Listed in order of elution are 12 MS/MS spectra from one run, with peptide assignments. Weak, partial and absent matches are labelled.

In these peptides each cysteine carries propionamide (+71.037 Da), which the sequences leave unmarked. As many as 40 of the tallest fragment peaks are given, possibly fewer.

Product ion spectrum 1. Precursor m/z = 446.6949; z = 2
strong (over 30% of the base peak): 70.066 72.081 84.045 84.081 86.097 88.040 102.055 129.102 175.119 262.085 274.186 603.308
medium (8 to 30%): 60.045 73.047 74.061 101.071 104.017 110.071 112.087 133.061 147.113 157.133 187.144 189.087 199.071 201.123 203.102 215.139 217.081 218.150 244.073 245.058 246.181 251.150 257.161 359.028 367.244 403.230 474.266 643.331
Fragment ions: y1 +R 175.12; y2 +V 274.19; y3 +E 403.23; y4 +A 474.27; y5 +E 603.31; y2-NH3 257.16; a1 88.04; a2 262.09; imm. V 72.08; imm. E-H2O 84.05; imm. E 102.06; imm. R-NH3 112.09
Proposed sequence: DCEAEVR
Match confidence: 0.98
Modified residues: only the fixed ones
Order not shown by the fragments: D1-C2

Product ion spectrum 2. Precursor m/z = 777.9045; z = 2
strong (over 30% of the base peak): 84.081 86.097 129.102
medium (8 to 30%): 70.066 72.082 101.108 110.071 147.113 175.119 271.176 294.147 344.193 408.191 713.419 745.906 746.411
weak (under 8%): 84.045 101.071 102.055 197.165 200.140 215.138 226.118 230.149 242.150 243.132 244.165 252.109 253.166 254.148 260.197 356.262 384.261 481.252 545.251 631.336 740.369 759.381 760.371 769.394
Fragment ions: y1 +K 147.11; y2 +M(ox) 294.15; y3 +N 408.19; y4 +H 545.25; b2 +KA 200.14; b3 +A 271.18; b4 +L 384.26; b12²⁺ 631.34; y1-H2O 129.10; y2-CH4SO 230.15; y3-CH4SO 344.19; y4-CH4SO 481.25; b3-H2O 253.17; b3-NH3 254.15; a1 101.11; parent-CH4SO²⁺ 745.91; parent-NH3²⁺ 769.39; imm. E-H2O 84.05; imm. K-NH3 84.08; imm. L/I 86.10; imm. Q 101.07; imm. E 102.06; imm. H 110.07; parent-CH4SO²⁺ isotope 746.41
Proposed sequence: KAALEAQNALHNM(ox)K
Match confidence: 0.99
Modified residues: oxidation on M13
Order not shown by the fragments: K1-A2, E5-L10

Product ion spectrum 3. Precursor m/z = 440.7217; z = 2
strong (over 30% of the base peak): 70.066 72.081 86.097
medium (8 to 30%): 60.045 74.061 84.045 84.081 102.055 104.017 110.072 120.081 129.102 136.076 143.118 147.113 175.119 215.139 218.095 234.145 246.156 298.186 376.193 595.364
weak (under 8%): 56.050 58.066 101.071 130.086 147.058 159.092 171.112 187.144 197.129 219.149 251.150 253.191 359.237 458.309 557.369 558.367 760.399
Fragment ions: y1 +R 175.12; y2 +A 246.16; y3-NH3 376.19; a1 147.06; a2 218.10; imm. E-H2O 84.05; imm. L/I 86.10; imm. E 102.06; imm. F 120.08
Proposed sequence: CAEIFAR
Match confidence: 0.85
Other candidates: LSCM(ox)LAR (prob. 0.05)
Different peptides fit this precursor.
Modified residues: only the fixed ones
Order not shown by the fragments: C1-F5

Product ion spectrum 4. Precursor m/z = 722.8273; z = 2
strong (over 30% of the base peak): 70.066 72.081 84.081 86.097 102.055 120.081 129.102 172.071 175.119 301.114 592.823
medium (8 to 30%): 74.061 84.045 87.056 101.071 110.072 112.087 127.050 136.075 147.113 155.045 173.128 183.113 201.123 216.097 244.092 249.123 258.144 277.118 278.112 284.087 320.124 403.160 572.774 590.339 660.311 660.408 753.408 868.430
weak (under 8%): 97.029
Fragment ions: y1 +R 175.12; y4 +CLK 590.34; y5 +Y 753.41; y6 +D 868.43; y8²⁺ +FE 572.77; b2 +GN 172.07; b3 +E 301.11; b2-NH3 155.05; b3-NH3 284.09; imm. E-H2O 84.05; imm. K-NH3 84.08; imm. L/I 86.10; imm. N 87.06; imm. E 102.06; imm. R-NH3 112.09; imm. F 120.08; imm. Y 136.08
Proposed sequence: GNEFEDYCLKR
Match confidence: 0.99
Modified residues: only the fixed ones
Order not shown by the fragments: G1-N2, F4-E5, C8-K10

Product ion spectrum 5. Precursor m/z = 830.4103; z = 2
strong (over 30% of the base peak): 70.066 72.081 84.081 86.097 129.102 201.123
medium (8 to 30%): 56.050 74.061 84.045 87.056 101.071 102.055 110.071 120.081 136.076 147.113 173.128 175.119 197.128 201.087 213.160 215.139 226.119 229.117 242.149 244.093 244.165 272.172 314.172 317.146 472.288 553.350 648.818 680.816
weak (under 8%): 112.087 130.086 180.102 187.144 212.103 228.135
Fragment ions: y1 +R 175.12; y2 +P 272.17; y4 +SL 472.29; y11²⁺ 680.82; b2 +SI 201.12; y11-CH4SO²⁺ 648.82; a2 173.13; int(VP) 197.13; int(IV) 213.16; int(QD) 244.09; imm. P 70.07; imm. V 72.08; imm. T 74.06; imm. Q-NH3 84.05; imm. L/I 86.10; imm. Q 101.07; imm. H 110.07; imm. R-NH3 112.09; imm. Y 136.08
Proposed sequence: SIVPTM(ox)HYQDSLPR
Match confidence: 0.90
Modified residues: oxidation on M6
Order not shown by the fragments: S1-I2, P4-D10, S11-L12

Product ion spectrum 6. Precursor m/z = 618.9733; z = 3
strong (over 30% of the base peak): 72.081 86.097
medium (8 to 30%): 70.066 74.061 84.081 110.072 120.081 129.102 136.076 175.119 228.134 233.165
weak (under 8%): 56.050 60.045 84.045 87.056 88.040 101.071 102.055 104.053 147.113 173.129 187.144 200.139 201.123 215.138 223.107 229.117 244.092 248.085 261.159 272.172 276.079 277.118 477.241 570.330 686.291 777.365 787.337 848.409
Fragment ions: y1 +R 175.12; y5 686.29; y6 +T 787.34; b2 +DL 229.12; a1 88.04; a2 201.12; int(TI-CO) 187.14; int(TI) 215.14; imm. S 60.05; imm. P 70.07; imm. V 72.08; imm. T 74.06; imm. L/I 86.10; imm. Y 136.08
Proposed sequence: DLRPGDTVTITCSSYR
Match confidence: 0.90
Modified residues: only the fixed ones
Order not shown by the fragments: D1-L2, R3-I10, C12-Y15

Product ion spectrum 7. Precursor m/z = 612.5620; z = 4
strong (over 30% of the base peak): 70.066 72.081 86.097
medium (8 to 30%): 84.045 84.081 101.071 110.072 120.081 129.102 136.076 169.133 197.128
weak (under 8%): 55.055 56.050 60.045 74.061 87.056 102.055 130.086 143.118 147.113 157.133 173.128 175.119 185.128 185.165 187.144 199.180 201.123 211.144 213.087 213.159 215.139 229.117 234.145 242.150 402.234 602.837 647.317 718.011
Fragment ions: y1 +K 147.11; y1²⁺ 74.06; y2 +S 234.15; y4 +PA 402.23; y15³⁺ 647.32; y17³⁺ +PD 718.01; b2 +VP 197.13; y1-H2O 129.10; y1-NH3 130.09; a2 169.13; int(PD) 213.09; imm. S 60.05; imm. P 70.07; imm. V 72.08; imm. E-H2O 84.05; imm. K-NH3 84.08; imm. L/I 86.10; imm. Q 101.07; imm. E 102.06; imm. H 110.07; imm. F 120.08; imm. Y 136.08
Proposed sequence: VPVPDERFDFLCQYHKPASK
Match confidence: 0.90
Modified residues: only the fixed ones
Order not shown by the fragments: V1-P2, P4-D5, E6-K16, P17-A18

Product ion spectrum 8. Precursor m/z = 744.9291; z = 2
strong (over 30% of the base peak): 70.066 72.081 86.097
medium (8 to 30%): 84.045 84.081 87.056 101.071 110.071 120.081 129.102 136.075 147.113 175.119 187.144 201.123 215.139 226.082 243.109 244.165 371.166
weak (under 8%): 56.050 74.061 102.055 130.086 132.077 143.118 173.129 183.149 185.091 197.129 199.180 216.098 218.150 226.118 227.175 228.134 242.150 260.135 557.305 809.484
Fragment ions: y1 +K 147.11; y2 +P 244.17; y8 809.48; b2 +NQ 243.11; b3 +Q 371.17; y1-H2O 129.10; y1-NH3 130.09; b2-NH3 226.08; a1 87.06; int(PV) 197.13; int(QP) 226.12; int(QV) 228.13; int(LQ) 242.15; imm. P 70.07; imm. V 72.08; imm. Q-NH3 84.05; imm. K-NH3 84.08; imm. L/I 86.10; imm. Q 101.07
Proposed sequence: NQQPVLPAGLQVPK
Match confidence: 0.90
Modified residues: none
Order not shown by the fragments: N1-Q2, P4-L6, P7-V12

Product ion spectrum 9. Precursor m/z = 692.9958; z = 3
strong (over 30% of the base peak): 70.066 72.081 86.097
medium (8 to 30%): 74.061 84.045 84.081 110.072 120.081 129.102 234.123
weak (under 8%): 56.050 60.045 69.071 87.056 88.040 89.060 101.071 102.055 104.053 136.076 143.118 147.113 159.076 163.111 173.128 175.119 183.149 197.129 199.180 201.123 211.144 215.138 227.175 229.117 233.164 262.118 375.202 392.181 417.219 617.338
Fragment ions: y1 +R 175.12; y3 +QN 417.22; y5 +TV 617.34; b2 +NF 262.12; b3 +L 375.20; a1 87.06; a2 234.12; int(GT) 159.08; int(TV-CO) 173.13; int(TV) 201.12; int(DI) 229.12; int(LYD) 392.18; imm. S 60.05; imm. V 72.08; imm. T 74.06; imm. Q-NH3 84.05; imm. L/I 86.10; imm. D 88.04; imm. Q 101.07; imm. F 120.08; imm. Y 136.08
Proposed sequence: NFLYDIAGCSGTFTVQNR
Match confidence: 0.90
Modified residues: only the fixed ones
Order not shown by the fragments: N1-F2, Y4-F13, T14-V15, Q16-N17

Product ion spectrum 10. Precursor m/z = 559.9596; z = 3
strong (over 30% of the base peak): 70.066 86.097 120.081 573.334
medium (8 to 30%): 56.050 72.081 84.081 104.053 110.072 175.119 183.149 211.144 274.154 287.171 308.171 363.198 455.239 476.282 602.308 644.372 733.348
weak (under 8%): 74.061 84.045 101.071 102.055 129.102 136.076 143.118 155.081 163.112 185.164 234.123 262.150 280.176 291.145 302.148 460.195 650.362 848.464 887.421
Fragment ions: y1 +R 175.12; y2 +S 262.15; y3 +T 363.20; y5 +IP 573.33; y5²⁺ 287.17; y6 +A 644.37; a1 102.06; int(IP-CO) 183.15; int(IP) 211.14; imm. P 70.07; imm. T 74.06; imm. E-H2O 84.05; imm. K-NH3 84.08; imm. L/I 86.10; imm. M 104.05
Proposed sequence: ELSSMKICAAIPTSR
Match confidence: 0.70
Other candidates: ELSSMKICAAPITSR (prob. 0.20)
The order of two neighbouring residues is in doubt.

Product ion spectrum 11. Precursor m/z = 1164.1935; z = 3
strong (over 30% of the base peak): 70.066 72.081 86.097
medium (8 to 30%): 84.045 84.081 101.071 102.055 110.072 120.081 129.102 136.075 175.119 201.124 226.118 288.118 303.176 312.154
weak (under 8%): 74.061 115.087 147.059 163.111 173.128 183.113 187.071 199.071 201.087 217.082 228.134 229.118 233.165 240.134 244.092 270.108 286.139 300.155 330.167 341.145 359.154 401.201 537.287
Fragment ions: y1 +R 175.12; y3 +GA 303.18; y5 +PH 537.29; b2 +LS 201.12; b3 +E 330.17; b4 +A 401.20; b2-H2O 183.11; b3-H2O 312.15; a2 173.13; int(EG) 187.07; int(SE-H2O) 199.07; int(EA) 201.09; int(SE) 217.08; int(GLG) 228.13; int(LD) 229.12; int(EN) 244.09; int(SEA-H2O) 270.11; int(LDG) 286.14; int(SEA) 288.12; int(EGL) 300.16; int(ENP) 341.15; int(SEAA) 359.15; imm. P 70.07; imm. T 74.06; imm. E-H2O 84.05; imm. L/I 86.10; imm. E 102.06; imm. H 110.07; imm. F 120.08
Proposed sequence: LSEAACEDEDSASEGLGELFLDGLSTENPHGAR
Match confidence: 0.60
Other candidates: something unlisted (prob. 0.40)

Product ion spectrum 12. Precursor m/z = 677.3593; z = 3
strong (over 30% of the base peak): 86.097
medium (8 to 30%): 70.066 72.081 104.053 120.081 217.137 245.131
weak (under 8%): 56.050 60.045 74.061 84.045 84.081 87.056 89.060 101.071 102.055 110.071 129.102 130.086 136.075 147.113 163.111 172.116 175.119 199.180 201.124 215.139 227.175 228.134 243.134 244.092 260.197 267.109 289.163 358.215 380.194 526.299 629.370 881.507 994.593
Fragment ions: y1 +R 175.12; y2 +N 289.16; y5 +NLL 629.37; b2 +IL 227.18; a2 199.18; imm. S 60.05; imm. T 74.06; imm. E-H2O 84.05; imm. L/I 86.10; imm. N 87.06; imm. E 102.06
Proposed sequence: ILLEALTCSDDRNLLNR
Match confidence: 0.90
Modified residues: only the fixed ones
Order not shown by the fragments: L3-R12, N13-L15

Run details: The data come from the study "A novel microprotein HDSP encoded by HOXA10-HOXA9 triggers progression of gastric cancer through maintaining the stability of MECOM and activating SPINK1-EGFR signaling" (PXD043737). Material from Homo sapiens was analysed. Proteins were separated by SDS-PAGE, and the band at the HDSP molecular weight or the anti-Flag immunoprecipitates were digested in-gel with trypsin. Analysis was nano-LC-MS/MS on a Q Exactive with a Mascot search against UniProt human. Proteolysis: trypsin. Spectra were recorded on Q Exactive HF using HCD fragmentation.